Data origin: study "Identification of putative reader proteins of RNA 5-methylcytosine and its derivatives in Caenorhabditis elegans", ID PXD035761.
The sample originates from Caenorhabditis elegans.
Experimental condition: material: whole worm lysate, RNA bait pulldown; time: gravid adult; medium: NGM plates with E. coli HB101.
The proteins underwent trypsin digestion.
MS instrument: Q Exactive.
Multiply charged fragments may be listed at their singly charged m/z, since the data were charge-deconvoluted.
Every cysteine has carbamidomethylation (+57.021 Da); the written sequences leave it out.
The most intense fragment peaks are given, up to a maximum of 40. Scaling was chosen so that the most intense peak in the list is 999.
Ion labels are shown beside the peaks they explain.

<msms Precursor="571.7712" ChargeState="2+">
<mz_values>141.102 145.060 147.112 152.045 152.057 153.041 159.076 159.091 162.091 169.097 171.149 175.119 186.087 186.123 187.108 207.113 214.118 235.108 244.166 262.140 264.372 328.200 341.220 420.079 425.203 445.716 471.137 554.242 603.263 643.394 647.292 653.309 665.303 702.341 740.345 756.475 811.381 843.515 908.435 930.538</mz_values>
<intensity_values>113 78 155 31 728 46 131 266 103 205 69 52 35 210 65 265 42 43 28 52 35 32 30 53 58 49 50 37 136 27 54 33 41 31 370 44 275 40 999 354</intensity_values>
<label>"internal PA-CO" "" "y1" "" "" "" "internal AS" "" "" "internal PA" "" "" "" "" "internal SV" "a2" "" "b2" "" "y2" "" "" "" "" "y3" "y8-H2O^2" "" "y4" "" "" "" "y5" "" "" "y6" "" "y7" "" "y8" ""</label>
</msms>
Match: FSPASVEYDK (confidence 99%)
Matched intensity: 52% | Cleavages seen: 8 of 9 | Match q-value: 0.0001 | Source protein: Chromo domain-containing protein (cec-6, Q22430) | Position in protein: 34-43 | Neutral mass: 1141.528 Da | Order not fixed by the main ion series: F1-S2